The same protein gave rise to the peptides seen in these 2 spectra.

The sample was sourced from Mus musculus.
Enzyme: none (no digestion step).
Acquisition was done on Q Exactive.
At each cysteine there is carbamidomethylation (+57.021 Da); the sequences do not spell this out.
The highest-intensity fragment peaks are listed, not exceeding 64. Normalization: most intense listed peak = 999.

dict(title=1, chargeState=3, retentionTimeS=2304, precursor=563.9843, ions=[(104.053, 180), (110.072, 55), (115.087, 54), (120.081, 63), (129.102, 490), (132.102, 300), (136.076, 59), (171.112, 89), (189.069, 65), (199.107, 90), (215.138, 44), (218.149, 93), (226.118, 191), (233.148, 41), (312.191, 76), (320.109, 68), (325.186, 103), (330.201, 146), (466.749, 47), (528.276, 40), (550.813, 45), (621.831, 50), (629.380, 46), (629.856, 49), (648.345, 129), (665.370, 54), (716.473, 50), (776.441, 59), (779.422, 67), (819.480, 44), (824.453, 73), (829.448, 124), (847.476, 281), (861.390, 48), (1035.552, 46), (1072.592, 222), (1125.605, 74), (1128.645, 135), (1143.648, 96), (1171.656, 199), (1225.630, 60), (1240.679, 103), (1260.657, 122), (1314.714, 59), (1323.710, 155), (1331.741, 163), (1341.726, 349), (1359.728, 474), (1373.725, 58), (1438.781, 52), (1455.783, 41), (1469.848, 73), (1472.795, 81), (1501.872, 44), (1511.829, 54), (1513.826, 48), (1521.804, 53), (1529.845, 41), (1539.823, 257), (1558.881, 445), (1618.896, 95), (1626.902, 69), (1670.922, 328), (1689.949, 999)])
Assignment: MGMLKGENLGKTIVKA
Assignment confidence: 99%
Interpreted peaks: imm. M (104.053); b2 (189.069); y2 (218.149); b3 (320.109); y12(2+) (629.380); b8 (861.390); b13 (1373.725); b14 (1472.795); y14 (1501.872)

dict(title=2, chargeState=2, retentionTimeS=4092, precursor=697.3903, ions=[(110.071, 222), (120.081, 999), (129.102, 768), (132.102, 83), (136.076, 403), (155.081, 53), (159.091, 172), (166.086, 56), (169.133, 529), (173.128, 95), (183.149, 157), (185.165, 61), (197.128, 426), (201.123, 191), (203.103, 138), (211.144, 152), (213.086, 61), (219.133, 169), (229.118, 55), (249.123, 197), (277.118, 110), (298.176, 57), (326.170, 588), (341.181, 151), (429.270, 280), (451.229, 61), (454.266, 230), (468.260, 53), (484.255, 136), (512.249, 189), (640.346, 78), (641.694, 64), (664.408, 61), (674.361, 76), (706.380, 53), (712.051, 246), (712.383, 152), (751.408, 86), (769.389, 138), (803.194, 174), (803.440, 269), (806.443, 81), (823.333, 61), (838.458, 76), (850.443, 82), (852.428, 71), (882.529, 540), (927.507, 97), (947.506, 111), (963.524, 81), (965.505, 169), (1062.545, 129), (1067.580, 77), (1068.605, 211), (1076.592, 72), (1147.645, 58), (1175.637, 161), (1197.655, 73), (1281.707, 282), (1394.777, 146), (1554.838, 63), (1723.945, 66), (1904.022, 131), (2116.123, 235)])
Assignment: PVEWPDKLPLSL
Assignment confidence: 99%
Interpreted peaks: y1 (132.102); imm. W (159.091); a2 (169.133); b2 (197.128); y2-H2O (201.123); y2 (219.133); a3 (298.176); b3 (326.170); PDK internal (341.181); y4 (429.270); PDKL internal (454.266); a4 (484.255); b4 (512.249); y11-NH3(2+) (640.346); b7 (852.428); y8 (882.529); b8-H2O (947.506); b8 (965.505); y9 (1068.605); a10 (1147.645); b10 (1175.637); y10 (1197.655)

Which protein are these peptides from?
Prostaglandin reductase 1 (Ptgr1, Q91YR9).

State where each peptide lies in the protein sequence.
PVEWPDKLPLSL (106-117), MGMLKGENLGKTIVKA (314-329).

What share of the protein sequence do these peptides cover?
28 out of 329 residues (9%).